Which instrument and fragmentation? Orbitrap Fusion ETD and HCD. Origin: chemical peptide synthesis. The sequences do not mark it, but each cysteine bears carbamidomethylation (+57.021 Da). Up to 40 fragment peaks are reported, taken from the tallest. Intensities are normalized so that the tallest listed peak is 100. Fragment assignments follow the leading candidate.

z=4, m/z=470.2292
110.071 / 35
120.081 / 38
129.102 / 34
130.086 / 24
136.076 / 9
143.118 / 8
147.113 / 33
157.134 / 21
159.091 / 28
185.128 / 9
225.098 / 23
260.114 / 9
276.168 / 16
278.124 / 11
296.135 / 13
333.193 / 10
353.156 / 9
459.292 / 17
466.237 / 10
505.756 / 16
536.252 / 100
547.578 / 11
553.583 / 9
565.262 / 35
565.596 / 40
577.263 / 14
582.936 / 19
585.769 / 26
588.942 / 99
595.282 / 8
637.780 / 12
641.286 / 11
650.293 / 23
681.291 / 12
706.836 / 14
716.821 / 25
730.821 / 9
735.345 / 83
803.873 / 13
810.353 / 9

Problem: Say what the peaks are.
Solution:
immonium H 110.071
immonium F 120.081
y1-H2O+ 129.102
y1-NH3+ 130.086
y1+ 147.113
a2+ 157.134
immonium W 159.091
b2+ 185.128
int SH 225.098
int ASH-H2O 278.124
int ASH 296.135
y2+ 333.193
int ASHG 353.156
b5+ 466.237
y8++ 505.756
y13+++ 536.252
y14+++ 565.262
y14+++ iso1 565.596
y9-NH3++ 577.263
y9++ 585.769
y15+++ 588.942
y10-H2O++ 641.286
y10++ 650.293
y11++ 706.836
y12++ 735.345
y13++ 803.873

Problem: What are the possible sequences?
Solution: LASHGLECSSFREAWK
Confidence in the match: 99%

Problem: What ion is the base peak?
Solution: m/z 536.252 is y13+++: the last 13 residues (HGLECSSFREAWK), charge 3+.

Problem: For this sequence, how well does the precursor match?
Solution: The m/z calculates to 470.2295, so the error is -0.7 ppm.